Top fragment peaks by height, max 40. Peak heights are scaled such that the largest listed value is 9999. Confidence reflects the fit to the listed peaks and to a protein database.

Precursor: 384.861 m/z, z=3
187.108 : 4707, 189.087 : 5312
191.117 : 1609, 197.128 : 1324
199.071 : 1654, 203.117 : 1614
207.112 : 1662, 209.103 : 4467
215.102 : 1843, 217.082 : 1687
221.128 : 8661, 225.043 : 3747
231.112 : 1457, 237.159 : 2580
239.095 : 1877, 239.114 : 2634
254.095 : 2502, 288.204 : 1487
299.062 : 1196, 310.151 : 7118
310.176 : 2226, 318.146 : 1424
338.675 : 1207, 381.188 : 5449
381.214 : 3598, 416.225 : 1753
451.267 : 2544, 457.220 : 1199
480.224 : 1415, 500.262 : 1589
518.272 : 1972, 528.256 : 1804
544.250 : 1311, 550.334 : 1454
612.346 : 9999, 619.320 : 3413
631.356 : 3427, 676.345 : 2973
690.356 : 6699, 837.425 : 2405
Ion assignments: 310.176 [y2 +YK] | 381.214 [y3 +A] | 518.272 [y4 +H] | 619.320 [y5 +T] | 690.356 [y6 +A] | 837.425 [y7 +F] | 215.102 [b2 +VD] | 500.262 [y4-H2O] | 187.108 [a2] | 310.151 [internal ATH] | 381.188 [internal ATHA] | 457.220 [internal FATH]
Rank 1: VDTFATHAYK
Probability: 99%
Calculated mass: 1151.5611 Da
Share of listed intensity explained: 36%
Protein's organism: Chlorobaculum tepidum
Residues whose order the peaks leave open: V1-D2, Y9-K10

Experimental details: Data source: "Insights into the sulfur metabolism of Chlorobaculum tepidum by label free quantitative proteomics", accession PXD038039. Taxon: Chlorobaculum tepidum TLS. Recorded for this sample: material: whole cell lysate; time: 20 hours post incubation. Proteins were digested with trypsin. The method of fragmentation was HCD.